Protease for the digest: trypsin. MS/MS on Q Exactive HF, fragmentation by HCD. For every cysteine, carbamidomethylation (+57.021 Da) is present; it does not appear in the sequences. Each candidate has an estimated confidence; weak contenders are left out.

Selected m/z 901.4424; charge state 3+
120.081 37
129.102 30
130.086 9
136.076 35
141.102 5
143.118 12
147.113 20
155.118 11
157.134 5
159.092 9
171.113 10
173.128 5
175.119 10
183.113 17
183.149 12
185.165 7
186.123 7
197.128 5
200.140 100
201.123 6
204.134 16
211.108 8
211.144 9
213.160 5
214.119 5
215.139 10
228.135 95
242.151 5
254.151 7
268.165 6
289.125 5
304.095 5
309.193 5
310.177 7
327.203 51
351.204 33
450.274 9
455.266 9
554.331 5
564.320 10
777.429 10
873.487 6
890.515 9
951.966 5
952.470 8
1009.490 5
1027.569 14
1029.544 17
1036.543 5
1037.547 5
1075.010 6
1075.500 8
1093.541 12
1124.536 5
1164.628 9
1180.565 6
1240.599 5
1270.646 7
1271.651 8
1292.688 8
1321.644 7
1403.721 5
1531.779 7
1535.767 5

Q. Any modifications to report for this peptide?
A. No, none to report.

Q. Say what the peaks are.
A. 147.113 -> y1 | 204.134 -> y2 | 351.204 -> y3 | 450.274 -> y4 | 564.320 -> y5 | 777.429 -> y7 | 890.515 -> y8 | 1027.569 -> y9 | 1164.628 -> y10 | 1292.688 -> y12 | 1535.767 -> y14 | 951.966 -> y17^2+ | 1009.490 -> y18^2+ | 1075.010 -> y19^2+ | 1124.536 -> y20^2+ | 228.135 -> b2 | 327.203 -> b3 | 455.266 -> b4 | 554.331 -> b5 | 129.102 -> y1-18 | 130.086 -> y1-17 | 186.123 -> y2-18 | 873.487 -> y8-17 | 1403.721 -> y13-17 | 211.108 -> b2-17 | 309.193 -> b3-18 | 310.177 -> b3-17 | 200.140 -> a2 | 185.165 -> int. LV-28 | 213.160 -> int. LV | 214.119 -> int. NV | 304.095 -> int. MDG | 120.081 -> immonium F | 136.076 -> immonium Y | 952.470 -> y17^2+ isotope

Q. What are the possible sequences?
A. NLVQVMDGYFDQGAHHLNVNVFGK - almost certain

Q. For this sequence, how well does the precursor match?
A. Error -0.6 ppm vs. calculated m/z 901.4430.

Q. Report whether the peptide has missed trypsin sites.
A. None.

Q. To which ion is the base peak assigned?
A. The ion at m/z 200.140 is a2, corresponding to the first 2 residues (NL), charge 1+, minus CO.

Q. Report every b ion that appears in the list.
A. b2, b3, b4 and b5.